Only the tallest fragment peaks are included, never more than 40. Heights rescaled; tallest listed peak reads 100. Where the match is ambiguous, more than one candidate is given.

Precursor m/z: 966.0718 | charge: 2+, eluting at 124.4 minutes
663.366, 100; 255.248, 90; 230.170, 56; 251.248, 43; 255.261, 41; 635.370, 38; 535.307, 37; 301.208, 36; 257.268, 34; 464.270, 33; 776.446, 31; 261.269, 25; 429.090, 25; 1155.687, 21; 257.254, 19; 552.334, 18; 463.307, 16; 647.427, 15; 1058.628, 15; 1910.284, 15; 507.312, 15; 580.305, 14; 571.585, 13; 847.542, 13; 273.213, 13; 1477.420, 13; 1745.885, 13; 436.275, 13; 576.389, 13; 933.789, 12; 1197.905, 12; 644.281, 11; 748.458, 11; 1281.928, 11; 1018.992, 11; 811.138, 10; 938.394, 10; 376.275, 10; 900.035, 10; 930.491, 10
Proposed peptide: [TMT6plex]-AYAQLPPNSLALSK[TMT6plex], 99%
PTMs: a TMT 6/10/11-plex tag on the N-terminus and a TMT 6/10/11-plex tag on K14 | Formula: C83[13C]8H149N19[15N]2O24 | Precursor mass error: -0.2 ppm | Share of listed intensity explained: 53% | Bond coverage: 11 of 13 | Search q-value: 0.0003 | Neutral mass: 1930.129 Da | Order not fixed by the main ion series: P7-N8, S9-L10
Marked peaks:
663.366, 100 [b4+]; 255.248, 90 [?]; 230.170, 56 [intact tag]; 251.248, 43 [?]; 255.261, 41 [?]; 635.370, 38 [a4+]; 535.307, 37 [b3+]; 301.208, 36 [b1+]; 257.268, 34 [?]; 464.270, 33 [b2+]; 776.446, 31 [b5+]; 261.269, 25 [?]; 429.090, 25 [?]; 1155.687, 21 [y9+]; 257.254, 19 [?]; 552.334, 18 [?]; 463.307, 16 [y2+]; 647.427, 15 [y4+]; 1058.628, 15 [y8+]; 1910.284, 15 [?]; 507.312, 15 [a3+]; 580.305, 14 [int(PPNSLA)]; 571.585, 13 [?]; 847.542, 13 [y6+]; 273.213, 13 [a1+]; 1477.420, 13 [?]; 1745.885, 13 [?]; 436.275, 13 [a2+]; 576.389, 13 [y3+]; 933.789, 12 [?]; 1197.905, 12 [?]; 644.281, 11 [?]; 748.458, 11 [a5+]; 1281.928, 11 [?]; 1018.992, 11 [?]; 811.138, 10 [?]; 938.394, 10 [?]; 376.275, 10 [y1+]; 900.035, 10 [?]; 930.491, 10 [?]

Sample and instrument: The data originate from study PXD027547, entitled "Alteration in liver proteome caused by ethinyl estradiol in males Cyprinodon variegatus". The biological source of the sample is Cyprinodon variegatus. The sample: run type: fraction series; material: liver; sex: male; TMT mix: 5 ethinyl estradiol 100 ng/L pools and 5 solvent control (DMSO) pools; time: 7 days exposure. Digestion protease: trypsin. Acquisition was done on LTQ Orbitrap Elite.